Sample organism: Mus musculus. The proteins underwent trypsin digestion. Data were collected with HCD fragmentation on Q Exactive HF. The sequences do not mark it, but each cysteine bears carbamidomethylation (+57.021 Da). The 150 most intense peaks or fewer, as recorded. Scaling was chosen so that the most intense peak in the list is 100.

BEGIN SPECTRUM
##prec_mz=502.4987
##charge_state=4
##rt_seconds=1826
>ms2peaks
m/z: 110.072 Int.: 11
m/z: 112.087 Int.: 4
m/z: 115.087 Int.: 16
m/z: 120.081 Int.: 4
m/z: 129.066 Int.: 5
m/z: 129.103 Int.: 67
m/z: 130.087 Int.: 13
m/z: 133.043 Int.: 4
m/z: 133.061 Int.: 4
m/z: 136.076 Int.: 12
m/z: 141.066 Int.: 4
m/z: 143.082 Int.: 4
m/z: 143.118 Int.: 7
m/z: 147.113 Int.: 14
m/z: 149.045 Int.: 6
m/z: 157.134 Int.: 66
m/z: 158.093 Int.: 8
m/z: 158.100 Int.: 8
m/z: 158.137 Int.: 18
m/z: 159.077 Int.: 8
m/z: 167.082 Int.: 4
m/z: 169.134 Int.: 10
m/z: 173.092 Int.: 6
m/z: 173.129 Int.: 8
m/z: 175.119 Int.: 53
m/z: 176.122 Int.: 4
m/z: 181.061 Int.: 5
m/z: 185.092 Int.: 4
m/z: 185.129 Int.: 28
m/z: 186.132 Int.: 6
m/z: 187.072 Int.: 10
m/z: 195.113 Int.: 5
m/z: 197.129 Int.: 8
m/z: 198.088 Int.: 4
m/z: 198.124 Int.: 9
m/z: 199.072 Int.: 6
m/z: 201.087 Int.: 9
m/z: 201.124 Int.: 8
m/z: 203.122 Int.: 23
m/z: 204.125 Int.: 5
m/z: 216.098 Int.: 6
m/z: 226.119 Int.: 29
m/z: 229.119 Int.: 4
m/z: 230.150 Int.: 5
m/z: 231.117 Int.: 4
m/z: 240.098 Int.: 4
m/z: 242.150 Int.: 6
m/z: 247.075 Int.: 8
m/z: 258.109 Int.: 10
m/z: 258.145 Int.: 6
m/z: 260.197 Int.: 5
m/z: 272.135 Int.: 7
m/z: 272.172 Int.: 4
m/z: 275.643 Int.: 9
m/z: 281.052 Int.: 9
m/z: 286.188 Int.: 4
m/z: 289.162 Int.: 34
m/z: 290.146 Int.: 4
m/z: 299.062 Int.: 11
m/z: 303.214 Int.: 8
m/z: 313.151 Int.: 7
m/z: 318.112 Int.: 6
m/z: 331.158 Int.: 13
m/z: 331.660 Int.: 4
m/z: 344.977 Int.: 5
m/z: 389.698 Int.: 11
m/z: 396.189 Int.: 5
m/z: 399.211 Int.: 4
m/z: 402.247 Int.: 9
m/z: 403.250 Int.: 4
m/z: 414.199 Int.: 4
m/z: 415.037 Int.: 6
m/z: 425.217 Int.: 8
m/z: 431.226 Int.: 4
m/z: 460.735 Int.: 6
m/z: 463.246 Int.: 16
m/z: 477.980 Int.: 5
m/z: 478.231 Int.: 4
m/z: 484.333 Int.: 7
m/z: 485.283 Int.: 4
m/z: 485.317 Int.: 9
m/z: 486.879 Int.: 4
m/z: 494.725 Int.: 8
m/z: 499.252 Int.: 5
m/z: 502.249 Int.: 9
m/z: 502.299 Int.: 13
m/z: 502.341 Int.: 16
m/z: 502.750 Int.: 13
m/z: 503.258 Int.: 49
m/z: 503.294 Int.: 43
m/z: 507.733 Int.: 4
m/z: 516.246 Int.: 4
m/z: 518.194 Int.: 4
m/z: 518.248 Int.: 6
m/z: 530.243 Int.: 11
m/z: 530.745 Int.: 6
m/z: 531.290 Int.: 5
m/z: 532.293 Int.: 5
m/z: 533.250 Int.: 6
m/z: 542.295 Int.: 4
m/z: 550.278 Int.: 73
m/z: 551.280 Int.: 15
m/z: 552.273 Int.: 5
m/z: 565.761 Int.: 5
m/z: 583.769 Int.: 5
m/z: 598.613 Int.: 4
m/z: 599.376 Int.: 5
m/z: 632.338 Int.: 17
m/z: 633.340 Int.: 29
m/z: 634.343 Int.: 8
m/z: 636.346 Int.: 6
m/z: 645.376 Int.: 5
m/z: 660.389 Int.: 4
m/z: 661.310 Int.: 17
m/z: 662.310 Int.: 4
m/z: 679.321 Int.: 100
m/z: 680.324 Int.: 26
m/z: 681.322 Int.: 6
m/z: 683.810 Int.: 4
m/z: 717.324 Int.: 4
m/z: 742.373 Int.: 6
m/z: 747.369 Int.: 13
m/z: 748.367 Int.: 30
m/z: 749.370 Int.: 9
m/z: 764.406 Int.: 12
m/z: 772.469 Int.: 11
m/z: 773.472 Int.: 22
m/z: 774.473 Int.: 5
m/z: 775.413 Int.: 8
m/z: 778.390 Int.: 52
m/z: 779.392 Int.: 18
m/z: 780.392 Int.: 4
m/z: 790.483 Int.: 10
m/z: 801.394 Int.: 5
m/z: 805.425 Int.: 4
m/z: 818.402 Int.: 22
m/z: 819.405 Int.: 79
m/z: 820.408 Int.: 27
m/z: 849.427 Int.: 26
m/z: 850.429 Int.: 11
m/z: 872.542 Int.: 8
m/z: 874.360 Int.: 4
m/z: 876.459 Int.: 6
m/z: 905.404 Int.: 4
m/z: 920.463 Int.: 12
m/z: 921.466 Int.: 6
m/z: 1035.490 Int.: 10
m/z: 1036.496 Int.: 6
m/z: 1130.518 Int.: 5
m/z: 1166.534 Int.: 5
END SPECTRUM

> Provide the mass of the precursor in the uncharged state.
2005.966 Da, the result of (m/z minus 1.00728) times 4.

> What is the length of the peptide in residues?
18 amino acid residues.

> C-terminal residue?
Arginine (R).

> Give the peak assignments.
- y1+, 175.119
- y2+, 303.214
- y3+, 463.246
- y4+, 550.278
- y4++, 275.643
- y5+, 679.321
- y6+, 778.390
- y6++, 389.698
- y7+, 849.427
- y7++, 425.217
- y8+, 920.463
- y8++, 460.735
- y9+, 1035.490
- y9++, 518.248
- y10+, 1166.534
- y10++, 583.769
- y12++, 683.810
- b2+, 197.129
- y1-NH3+, 158.093
- y2-NH3+, 286.188
- y4-NH3+, 533.250
- y5-H2O+, 661.310
- y5-H2O++, 331.158
- b9-NH3++, 478.231
- a2+, 169.134
- int AAV, 242.150
- int DAA, 258.109
- int PQS, 313.151
- int MDA, 318.112
- int PQST, 414.199
- int PQSTK, 542.295
- imm R-NH3, 112.087
- imm C(cam), 133.043
- y1+ M+1, 176.122
- y5-H2O++ M+1, 331.660
- y4+ M+1, 551.280
- y5-H2O+ M+1, 662.310
- y5+ M+1, 680.324
- y5+ M+2, 681.322
- y6+ M+1, 779.392
- y6+ M+2, 780.392
- y7+ M+1, 850.429
- y8+ M+1, 921.466
- y9+ M+1, 1036.496

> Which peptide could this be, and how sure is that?
VPQSTKAEMDAAVESCKR, 99%

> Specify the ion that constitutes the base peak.
Peak at m/z 679.321, assigned y5+: the last 5 residues (ESCKR), charge 1+.